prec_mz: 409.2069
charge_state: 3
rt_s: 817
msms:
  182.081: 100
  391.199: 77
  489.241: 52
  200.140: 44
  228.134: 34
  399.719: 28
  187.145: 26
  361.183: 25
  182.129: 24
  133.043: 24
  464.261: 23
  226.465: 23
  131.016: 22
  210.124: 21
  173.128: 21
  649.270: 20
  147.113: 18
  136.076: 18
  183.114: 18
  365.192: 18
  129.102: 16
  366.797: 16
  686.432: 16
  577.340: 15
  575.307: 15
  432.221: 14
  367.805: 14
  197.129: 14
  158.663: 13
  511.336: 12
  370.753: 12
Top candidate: GAHVVLC(cam)GAGER, confident
Elemental formula: C50H84N18O16S; Intensity explained: 24%; Bond coverage: 6 of 11; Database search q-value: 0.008
Fragment ions: 133.04 -> immonium C(cam), 361.18 -> y3, 365.19 -> b4, 432.22 -> y4, 464.26 -> b5, 489.24 -> y5, 577.34 -> b6, 649.27 -> y6

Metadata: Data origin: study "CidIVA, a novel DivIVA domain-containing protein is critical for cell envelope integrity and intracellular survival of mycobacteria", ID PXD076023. Recorded for this sample: organism: Mycobacterium smegmatis; material: cell lysate immunoprecipitate; treatment: anti-FLAG pull-down; time: 12 h growth. The proteins had been digested by trypsin. Acquisition: HCD on orbitrap.